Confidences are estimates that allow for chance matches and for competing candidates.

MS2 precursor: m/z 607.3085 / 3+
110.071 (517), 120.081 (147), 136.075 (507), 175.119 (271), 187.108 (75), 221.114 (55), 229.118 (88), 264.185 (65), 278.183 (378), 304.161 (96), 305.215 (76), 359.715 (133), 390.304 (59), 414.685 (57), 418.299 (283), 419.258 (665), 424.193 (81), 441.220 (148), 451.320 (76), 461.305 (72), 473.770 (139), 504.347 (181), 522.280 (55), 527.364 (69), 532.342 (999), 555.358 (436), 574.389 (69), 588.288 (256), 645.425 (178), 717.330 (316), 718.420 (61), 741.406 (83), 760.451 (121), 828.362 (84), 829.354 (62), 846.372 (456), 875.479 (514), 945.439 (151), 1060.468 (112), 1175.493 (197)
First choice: [+304.2071]-NLLDDVEEFHER (confidence 99%)
Modified residues: a TMTpro tag on the N-terminus
Chemical formula: C73[13C]7H123N19[15N]2O27
Calculated mass: 1818.9073 Da
Mass error: -2.0 ppm
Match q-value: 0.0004
From protein: Lysine-specific demethylase 5A (KDM5A, P29375)
Residues: 848-859
Organism: Homo sapiens
Precursor neutral mass: 1818.904 Da
Order not fixed by the main ion series: none
Peak assignments:
110.071 517 immonium H
120.081 147 immonium F
136.075 507 n/a
175.119 271 y1
187.108 75 n/a
221.114 55 y3 2+
229.118 88 int(LD)
264.185 65 n/a
278.183 378 n/a
304.161 96 y2
305.215 76 cleaved tag
359.715 133 n/a
390.304 59 n/a
414.685 57 y6-H2O 2+
418.299 283 n/a
419.258 665 b1
424.193 81 y3-NH3
441.220 148 y3
451.320 76 n/a
461.305 72 n/a
473.770 139 n/a
504.347 181 a2
522.280 55 n/a
527.364 69 n/a
532.342 999 b2
555.358 436 n/a
574.389 69 n/a
588.288 256 y4
645.425 178 b3
717.330 316 y5
718.420 61 n/a
741.406 83 n/a
760.451 121 b4
828.362 84 y6-H2O
829.354 62 y6-NH3
846.372 456 y6
875.479 514 b5
945.439 151 y7
1060.468 112 y8
1175.493 197 y9

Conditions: Material from Homo sapiens was analysed. Peptides were produced with trypsin as the protease. The experiment used HCD for fragmentation.